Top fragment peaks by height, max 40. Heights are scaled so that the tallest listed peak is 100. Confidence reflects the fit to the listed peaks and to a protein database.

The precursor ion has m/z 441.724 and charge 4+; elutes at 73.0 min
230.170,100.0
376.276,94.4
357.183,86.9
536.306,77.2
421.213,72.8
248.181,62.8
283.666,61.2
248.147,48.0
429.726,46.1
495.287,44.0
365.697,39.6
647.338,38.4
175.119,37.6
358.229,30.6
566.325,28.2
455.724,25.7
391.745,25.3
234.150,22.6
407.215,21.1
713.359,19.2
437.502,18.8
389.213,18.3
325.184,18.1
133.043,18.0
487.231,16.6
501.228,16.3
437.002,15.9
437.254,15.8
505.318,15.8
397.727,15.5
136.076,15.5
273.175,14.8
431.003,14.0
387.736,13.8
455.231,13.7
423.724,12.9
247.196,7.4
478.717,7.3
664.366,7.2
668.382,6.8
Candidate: (+229.16)-QHAM(+15.99)QC(+57.02)VQC(+57.02)K(+229.16) 0.99
Calculated mass: 1762.8683 Da
Cleavages seen: 9 of 9
Protein match: Four and a half LIM domains protein 2 (FHL2, Q14192)
Protein's organism: Homo sapiens
Peak assignments: 133.043 immonium C(cam), 230.170 cleaved tag, 248.147 b2^2, 283.666 b3^2, 357.183 b4^2, 358.229 b1, 376.276 y1, 421.213 b5^2, 495.287 b2, 501.228 b6^2, 536.306 y2, 566.325 b3, 647.338 y3-17, 664.366 y3, 713.359 b4

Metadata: Sample: Homo sapiens. Enzyme used for proteolysis: trypsin. The instrument was Q Exactive, and the fragmentation method was HCD.